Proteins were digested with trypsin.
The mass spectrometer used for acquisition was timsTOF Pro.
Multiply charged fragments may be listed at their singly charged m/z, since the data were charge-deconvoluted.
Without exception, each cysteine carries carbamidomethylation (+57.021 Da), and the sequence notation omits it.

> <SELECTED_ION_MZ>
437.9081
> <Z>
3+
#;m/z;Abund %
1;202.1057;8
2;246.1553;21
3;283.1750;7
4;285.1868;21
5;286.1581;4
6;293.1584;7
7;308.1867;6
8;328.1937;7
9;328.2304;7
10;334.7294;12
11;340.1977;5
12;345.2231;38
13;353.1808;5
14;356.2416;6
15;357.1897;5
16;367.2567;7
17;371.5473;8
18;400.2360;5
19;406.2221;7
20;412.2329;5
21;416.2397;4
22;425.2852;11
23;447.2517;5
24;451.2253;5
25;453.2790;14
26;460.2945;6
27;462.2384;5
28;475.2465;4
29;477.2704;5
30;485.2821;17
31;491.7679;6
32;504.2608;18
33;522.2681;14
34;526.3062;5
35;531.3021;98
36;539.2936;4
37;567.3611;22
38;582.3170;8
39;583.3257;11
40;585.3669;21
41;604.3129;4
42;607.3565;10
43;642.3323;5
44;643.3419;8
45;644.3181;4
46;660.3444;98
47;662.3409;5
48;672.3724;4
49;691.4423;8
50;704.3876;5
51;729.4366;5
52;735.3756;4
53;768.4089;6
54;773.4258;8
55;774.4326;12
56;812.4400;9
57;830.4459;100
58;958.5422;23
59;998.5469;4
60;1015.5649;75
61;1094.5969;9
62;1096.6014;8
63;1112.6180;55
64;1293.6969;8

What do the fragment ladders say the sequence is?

Converting the precursor at m/z 437.9081 (3+) to neutral mass gives 1310.702 Da.

y series, C-terminal end first, starting from the mass of water plus a proton (19.018):
y2 246.1553: +227.1375 = maybe A + R, or L/I + N, or Q + V; order not shown
y3 345.2231: +99.0678 = V
y4 531.3021: +186.0790 = W
y5 660.3444: +129.0423 = E
y6 773.4258: +113.0814 = L/I
y7 830.4459: +57.0201 = G
y8 958.5422: +128.0963 = K
y9 1015.5649: +57.0227 = G
y10 1112.6180: +97.0531 = P
The whole peptide (MH+) lies 199.09 above the last y ion, matching maybe A + Q; order not shown

From these steps alone: {199.09}PGKGLEWV{227.1375}. Mass does not tell L from I, so L stands for either.

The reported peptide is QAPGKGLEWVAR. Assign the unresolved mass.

QA weighs 199.096, for the gap of 199.09.
AR weighs 227.138, for the gap of 227.1375.
The peptide's calculated mass is 1310.710 Da.

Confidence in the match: 99%
Annotation:
m/z 246.1553: y2
m/z 283.1750: int PGK
m/z 328.1937: y3-NH3
m/z 340.1977: int PGKG
m/z 345.2231: y3
m/z 357.1897: int WVA
m/z 453.2790: int PGKGL
m/z 475.2465: b9-H2O++
m/z 522.2681: b6-NH3
m/z 531.3021: y4
m/z 539.2936: b6
m/z 583.3257: y11-H2O++
m/z 642.3323: y5-H2O
m/z 660.3444: y5
m/z 773.4258: y6
m/z 812.4400: y7-H2O
m/z 830.4459: y7
m/z 958.5422: y8
m/z 998.5469: y9-NH3
m/z 1015.5649: y9
m/z 1094.5969: y10-H2O
m/z 1112.6180: y10